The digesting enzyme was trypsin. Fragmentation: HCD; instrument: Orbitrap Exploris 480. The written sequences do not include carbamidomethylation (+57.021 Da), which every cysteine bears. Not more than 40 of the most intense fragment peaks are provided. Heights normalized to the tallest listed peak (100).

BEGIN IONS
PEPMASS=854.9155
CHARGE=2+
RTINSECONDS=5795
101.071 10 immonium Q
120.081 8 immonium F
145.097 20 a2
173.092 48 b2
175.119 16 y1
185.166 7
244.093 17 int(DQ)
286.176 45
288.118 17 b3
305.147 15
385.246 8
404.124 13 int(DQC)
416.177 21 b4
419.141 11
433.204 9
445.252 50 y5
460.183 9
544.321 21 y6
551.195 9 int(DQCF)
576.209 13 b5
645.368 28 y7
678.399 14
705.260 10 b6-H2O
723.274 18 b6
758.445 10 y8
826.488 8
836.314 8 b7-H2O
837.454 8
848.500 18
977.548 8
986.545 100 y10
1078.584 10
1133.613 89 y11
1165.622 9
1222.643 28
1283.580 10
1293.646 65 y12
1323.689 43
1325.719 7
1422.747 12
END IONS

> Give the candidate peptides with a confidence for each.
1. TADQCFMPLTVGGGVR, 99%

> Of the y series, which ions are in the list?
y1, y5, y6, y7, y8, y10, y11 and y12.